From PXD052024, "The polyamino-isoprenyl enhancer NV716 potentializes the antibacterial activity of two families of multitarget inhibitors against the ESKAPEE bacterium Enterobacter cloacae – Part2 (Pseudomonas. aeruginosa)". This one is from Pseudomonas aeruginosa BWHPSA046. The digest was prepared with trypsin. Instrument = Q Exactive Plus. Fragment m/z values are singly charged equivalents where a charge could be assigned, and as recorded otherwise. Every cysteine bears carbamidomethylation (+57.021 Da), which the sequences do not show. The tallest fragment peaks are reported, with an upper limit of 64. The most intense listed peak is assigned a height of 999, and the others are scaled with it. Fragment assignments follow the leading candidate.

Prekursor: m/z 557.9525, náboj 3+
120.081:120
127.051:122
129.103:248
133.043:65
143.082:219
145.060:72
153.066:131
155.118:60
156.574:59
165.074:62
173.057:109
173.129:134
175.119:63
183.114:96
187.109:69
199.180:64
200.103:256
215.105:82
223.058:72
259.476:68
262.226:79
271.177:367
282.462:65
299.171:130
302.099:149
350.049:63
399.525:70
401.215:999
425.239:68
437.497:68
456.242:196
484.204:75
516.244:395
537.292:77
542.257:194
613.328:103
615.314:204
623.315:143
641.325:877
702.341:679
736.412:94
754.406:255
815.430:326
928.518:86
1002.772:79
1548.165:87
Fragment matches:
  175.12 y1
  401.22 y3
  516.24 y4
  615.31 y5
  702.34 y6
  815.43 y7
  928.52 y8
  173.06 b2
  302.10 b3
  456.24 y8-NH3^2
  145.06 a2
  187.11 SV internal
  215.11 VD internal
Assignment: GDELETVILSVDPER
Certainty: very strong, 99%
PTMs: none; Theoretical neutral mass: 1670.8363 Da; Precursor error: -0.4 ppm; Cleavages seen: 9 of 14; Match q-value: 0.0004; Protein match: Small ribosomal subunit protein bS1 (rpsA, Q9HZ71); Species: Pseudomonas aeruginosa; Neutral mass: 1670.836 Da; Residues the ladder does not order: G1-D2, L4-V7, P13-E14